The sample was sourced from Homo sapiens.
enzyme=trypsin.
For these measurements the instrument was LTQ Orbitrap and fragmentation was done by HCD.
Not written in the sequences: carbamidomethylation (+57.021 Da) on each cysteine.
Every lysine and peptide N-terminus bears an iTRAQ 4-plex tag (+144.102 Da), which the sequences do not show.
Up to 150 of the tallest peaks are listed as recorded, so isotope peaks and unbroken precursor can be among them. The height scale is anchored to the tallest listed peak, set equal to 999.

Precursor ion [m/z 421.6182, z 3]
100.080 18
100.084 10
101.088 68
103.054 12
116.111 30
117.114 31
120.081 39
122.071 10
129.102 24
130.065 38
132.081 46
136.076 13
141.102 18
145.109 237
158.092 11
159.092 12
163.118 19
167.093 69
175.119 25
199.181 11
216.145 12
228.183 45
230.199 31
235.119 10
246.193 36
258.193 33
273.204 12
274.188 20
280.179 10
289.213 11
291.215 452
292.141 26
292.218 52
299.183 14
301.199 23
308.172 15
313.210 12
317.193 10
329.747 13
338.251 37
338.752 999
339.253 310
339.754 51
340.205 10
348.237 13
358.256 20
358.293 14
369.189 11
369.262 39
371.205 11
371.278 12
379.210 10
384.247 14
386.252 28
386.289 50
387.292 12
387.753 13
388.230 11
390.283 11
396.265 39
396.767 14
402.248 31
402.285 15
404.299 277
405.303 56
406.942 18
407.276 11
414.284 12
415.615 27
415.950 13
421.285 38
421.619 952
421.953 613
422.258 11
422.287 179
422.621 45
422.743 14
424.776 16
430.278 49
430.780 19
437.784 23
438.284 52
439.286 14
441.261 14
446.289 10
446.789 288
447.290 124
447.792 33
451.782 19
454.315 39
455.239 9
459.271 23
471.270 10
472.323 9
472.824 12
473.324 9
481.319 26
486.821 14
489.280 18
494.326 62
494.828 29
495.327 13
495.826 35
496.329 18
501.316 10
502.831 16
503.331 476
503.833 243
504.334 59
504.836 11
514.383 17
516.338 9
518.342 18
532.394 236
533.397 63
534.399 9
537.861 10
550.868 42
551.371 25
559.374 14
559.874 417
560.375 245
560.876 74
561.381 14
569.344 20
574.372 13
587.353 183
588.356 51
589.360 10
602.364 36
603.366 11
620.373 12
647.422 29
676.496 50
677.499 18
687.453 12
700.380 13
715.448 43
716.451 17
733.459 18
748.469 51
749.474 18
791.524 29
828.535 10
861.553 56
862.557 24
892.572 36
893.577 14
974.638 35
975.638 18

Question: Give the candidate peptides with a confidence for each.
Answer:
1. ILTDKLK, very high, 99%

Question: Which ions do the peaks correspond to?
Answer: 116.11 is tag reporter, 117.11 is tag reporter, 145.11 is whole tag, 230.20 is a1, 258.19 is b1, 273.20 is y1-H2O, 274.19 is y1-NH3, 291.22 is y1, 292.22 is y1 M+1, 338.75 is y3++, 339.25 is y3++ M+1, 339.75 is y3++ M+2, 371.28 is b2, 386.29 is y2-H2O, 387.29 is y2-H2O M+1, 387.75 is y4-NH3++, 388.23 is internal DK, 396.27 is y4++, 396.77 is y4++ M+1, 404.30 is y2, 405.30 is y2 M+1, 415.62 is precursor-H2O+++, 415.95 is precursor-H2O+++ M+1, 421.62 is precursor+++, 421.95 is precursor+++ M+1, 422.29 is precursor+++ M+2, 422.62 is precursor+++ M+3, 430.28 is b5++, 430.78 is b5++ M+1, 437.78 is y5-H2O++, 446.79 is y5++, 447.29 is y5++ M+1, 447.79 is y5++ M+2, 454.32 is b3-H2O, 471.27 is internal TDK-H2O, 472.32 is b3, 486.82 is b6++, 489.28 is internal TDK, 494.33 is y6-H2O++, 494.83 is y6-H2O++ M+1, 495.33 is y6-H2O++ M+2, 501.32 is internal DKL, 503.33 is y6++, 503.83 is y6++ M+1, 504.33 is y6++ M+2, 504.84 is y6++ M+3, 569.34 is b4-H2O, 587.35 is b4, 588.36 is b4 M+1, 589.36 is b4 M+2, 602.36 is internal LTDK, 603.37 is internal LTDK M+1, 676.50 is y3, 677.50 is y3 M+1, 791.52 is y4, 892.57 is y5, 893.58 is y5 M+1

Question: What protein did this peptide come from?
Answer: Tropomyosin alpha-3 chain (TPM3, P06753), residues 228 to 234.